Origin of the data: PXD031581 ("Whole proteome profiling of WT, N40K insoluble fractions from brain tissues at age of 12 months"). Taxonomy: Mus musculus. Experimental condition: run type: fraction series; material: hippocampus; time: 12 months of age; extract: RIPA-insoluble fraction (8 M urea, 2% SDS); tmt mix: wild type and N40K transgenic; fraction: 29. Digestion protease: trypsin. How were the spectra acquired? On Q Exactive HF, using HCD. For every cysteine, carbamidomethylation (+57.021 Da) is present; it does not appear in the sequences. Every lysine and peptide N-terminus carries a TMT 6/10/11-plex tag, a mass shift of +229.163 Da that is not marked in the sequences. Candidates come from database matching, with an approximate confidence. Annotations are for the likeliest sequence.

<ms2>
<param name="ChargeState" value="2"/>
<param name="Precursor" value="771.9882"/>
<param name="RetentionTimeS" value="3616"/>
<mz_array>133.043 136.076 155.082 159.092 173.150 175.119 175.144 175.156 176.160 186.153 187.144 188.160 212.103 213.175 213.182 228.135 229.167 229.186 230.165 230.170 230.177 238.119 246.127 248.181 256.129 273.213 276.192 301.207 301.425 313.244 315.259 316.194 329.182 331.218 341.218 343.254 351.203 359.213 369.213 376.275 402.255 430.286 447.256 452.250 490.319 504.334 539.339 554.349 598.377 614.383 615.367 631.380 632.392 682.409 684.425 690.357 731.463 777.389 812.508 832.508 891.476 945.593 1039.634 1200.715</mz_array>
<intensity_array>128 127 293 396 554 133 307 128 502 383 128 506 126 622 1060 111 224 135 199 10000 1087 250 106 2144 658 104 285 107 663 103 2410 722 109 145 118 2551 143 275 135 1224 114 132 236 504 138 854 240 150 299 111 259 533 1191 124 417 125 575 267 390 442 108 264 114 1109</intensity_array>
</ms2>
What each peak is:
- 376.275: y1
- 504.334: y2
- 632.392: y3
- 731.463: y4
- 832.508: y5
- 945.593: y6
- 1200.715: y9
- 343.254: b1
- 598.377: b4
- 812.508: b6
- 1039.634: b8
- 614.383: y3-H2O
- 615.367: y3-NH3
- 315.259: a1
- 238.119: internal PGT-H2O
- 256.129: internal PGT
- 329.182: internal TVQ
- 369.213: internal PGTL
- 230.170: tag ion
Hits: {"LPGTLTVQQK": "firm, 99%"}
PTMs: only the fixed ones
Chemical formula: C64[13C]8H125N15[15N]2O19
Mass error: +4.6 ppm
Bond coverage: 7 of 9
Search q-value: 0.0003
From protein: Interleukin-1 receptor-associated kinase 1-binding protein 1 (Irak1bp1, Q9ESJ7)
Protein's organism: Mus musculus
Stretches of unproven order: P2-T4